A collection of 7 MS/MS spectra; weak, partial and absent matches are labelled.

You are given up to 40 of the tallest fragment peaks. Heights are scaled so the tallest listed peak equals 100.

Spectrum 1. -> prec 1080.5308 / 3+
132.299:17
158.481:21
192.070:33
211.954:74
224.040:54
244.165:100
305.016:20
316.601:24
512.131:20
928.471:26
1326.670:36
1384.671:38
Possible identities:
#1 FAGC[+71.0371]YHGHSDLVLVAAGSGPSTLGTPDSAGVPK (60%)
Peak assignments: y2 at 244.165, y14 at 1326.670, y10 at 928.471

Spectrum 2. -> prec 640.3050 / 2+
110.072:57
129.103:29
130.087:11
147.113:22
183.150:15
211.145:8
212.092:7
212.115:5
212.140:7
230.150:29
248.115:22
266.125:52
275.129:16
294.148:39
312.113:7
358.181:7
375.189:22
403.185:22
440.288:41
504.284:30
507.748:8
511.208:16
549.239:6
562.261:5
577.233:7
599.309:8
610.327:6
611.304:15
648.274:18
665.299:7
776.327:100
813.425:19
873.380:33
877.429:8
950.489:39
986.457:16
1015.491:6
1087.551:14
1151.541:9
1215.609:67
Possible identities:
#1 AGHHC[+71.0371]AQPLM[+15.9949]K (90%)
Peak assignments: b7 at 776.327, Imm-H at 110.072, b3 at 266.125, y4-CH4SO at 440.288, y2 at 294.148, y8-CH4SO at 950.489, b8 at 873.380, y4 at 504.284, y2-CH4SO at 230.150, y1-H2O at 129.103, y1 at 147.113, b3-H2O at 248.115, b4 at 403.185, a4 at 375.189, y7-CH4SO at 813.425, b6 at 648.274, b9 at 986.457, int HC[+71.0371]AQ at 511.208, int PL-CO at 183.150, y9-CH4SO at 1087.551, y1-NH3 at 130.087, y9 at 1151.541, y7 at 877.429, y8 2+ at 507.748, int PL at 211.145, b5 at 577.233, int HC[+71.0371] at 312.113, int PLM[+15.9949] at 358.181, a5 at 549.239

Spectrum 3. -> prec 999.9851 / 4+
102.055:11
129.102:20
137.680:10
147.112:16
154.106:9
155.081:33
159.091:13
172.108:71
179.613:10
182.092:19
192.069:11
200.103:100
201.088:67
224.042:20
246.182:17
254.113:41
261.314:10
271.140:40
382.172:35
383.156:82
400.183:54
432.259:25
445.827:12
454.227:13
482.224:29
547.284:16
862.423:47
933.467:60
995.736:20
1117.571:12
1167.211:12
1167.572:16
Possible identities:
#1 QAAEVC[+71.0371]GGGGGGRPDMAQAGGKQPEKLEEALASVEDWVK (90%)
Peak assignments: b2 at 200.103, b4-NH3 at 383.156, a2 at 172.108, int AE at 201.088, y8 at 933.467, b4 at 400.183, y7 at 862.423, b3-NH3 at 254.113, b3 at 271.140, b4-H2O at 382.172, b5-NH3 at 482.224, y3 at 432.259, y1-H2O at 129.102, precursor-NH3 4+ at 995.736, b2-H2O at 182.092, y2 at 246.182, y4 at 547.284, y1 at 147.112, Imm-W at 159.091, y10 at 1117.571, Imm-E at 102.055

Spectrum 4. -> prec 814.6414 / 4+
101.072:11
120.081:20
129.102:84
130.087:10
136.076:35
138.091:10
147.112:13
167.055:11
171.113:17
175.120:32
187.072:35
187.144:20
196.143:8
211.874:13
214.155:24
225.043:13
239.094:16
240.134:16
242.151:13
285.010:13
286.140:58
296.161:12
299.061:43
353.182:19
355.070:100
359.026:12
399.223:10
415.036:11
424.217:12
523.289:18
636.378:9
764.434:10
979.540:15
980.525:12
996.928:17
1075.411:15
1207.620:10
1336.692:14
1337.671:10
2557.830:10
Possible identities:
#1 EGVIPPTINIQTPDEEC[+71.0371]DLDYVPDEARR (60%)
Peak assignments: b3 at 286.140, b2 at 187.072, Imm-Y at 136.076, y1 at 175.120, int PPTIN at 523.289, y16 2+ at 996.928, int PPT at 296.161, Imm-Q at 101.072, b4 at 399.223

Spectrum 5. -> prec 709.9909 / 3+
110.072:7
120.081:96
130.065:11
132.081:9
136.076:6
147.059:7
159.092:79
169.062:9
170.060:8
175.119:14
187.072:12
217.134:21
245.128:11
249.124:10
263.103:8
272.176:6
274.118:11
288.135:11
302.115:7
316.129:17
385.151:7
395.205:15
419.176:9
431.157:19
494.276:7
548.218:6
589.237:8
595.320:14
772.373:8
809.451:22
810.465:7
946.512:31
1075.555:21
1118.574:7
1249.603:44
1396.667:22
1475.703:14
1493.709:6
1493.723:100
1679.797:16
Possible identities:
#1 EGFDWPFC[+71.0371]EHTLTVGYR (90%)
Peak assignments: y12 at 1493.723, Imm-F at 120.081, Imm-W at 159.092, y10 at 1249.603, y8 at 946.512, y7 at 809.451, y11 at 1396.667, int PF-CO at 217.134, y9 at 1075.555, b4-H2O at 431.157, b3-H2O at 316.129, y13 at 1679.797, y3 at 395.205, y5 at 595.320, y1 at 175.119, y12-H2O at 1475.703, b2 at 187.072, int PF at 245.128, int DW-CO at 274.118, b2-H2O at 169.062, int PFC[+71.0371] at 419.176, int FD at 263.103, y4 at 494.276, int DW at 302.115, Imm-H at 110.072, Imm-Y at 136.076, int PFC[+71.0371]E at 548.218

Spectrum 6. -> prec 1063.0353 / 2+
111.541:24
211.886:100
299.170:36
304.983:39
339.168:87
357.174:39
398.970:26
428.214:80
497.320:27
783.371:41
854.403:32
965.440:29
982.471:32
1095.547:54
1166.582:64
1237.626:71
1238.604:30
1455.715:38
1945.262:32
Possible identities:
#1 EINALEFAAALQAGVDMAYK (90%)
Calculated monoisotopic mass: 2124.0561 Da | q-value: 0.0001
Peak assignments: b3-H2O at 339.168, b4 at 428.214, y12 at 1237.626, y11 at 1166.582, y10 at 1095.547, y7 at 783.371, b3 at 357.174, y14 at 1455.715, int INA at 299.170, y9 at 982.471, y8 at 854.403, y9-NH3 at 965.440

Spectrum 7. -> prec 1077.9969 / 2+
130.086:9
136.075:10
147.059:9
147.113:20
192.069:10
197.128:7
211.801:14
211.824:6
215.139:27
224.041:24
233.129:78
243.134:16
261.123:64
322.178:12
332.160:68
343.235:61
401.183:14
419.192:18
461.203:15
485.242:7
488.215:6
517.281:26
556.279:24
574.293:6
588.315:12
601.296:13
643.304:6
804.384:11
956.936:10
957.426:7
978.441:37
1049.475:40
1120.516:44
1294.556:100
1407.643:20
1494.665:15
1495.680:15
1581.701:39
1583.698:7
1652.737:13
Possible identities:
#1 ELPYASSLC[+71.0371]AAC[+71.0371]SEAC[+71.0371]PVK (90%)
Peak assignments: y11 at 1294.556, int PY-CO at 233.129, int PYA at 332.160, int PY at 261.123, y3 at 343.235, y10 at 1120.516, y9 at 1049.475, y14 at 1581.701, y8 at 978.441, a2 at 215.139, y4 at 517.281, b5-H2O at 556.279, y12 at 1407.643, y1 at 147.113, int PYAS at 419.192, b2 at 243.134, y13 M+1 at 1495.680, y13 at 1494.665, y15 at 1652.737, b3-H2O at 322.178, y5 at 588.315, y7 at 804.384, y17 2+ at 956.936, Imm-Y at 136.075, y1-NH3 at 130.086, b4-H2O at 485.242, int PV at 197.128, b6-H2O at 643.304, b5 at 574.293

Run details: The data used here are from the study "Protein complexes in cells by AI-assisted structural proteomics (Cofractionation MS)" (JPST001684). The origin of the sample is Bacillus subtilis subsp. subtilis str. 168. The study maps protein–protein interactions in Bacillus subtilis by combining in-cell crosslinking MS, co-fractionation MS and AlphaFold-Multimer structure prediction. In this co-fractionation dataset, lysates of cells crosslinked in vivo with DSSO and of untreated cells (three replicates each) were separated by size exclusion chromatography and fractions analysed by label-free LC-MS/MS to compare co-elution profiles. Cleaved with trypsin. Recorded on Q Exactive.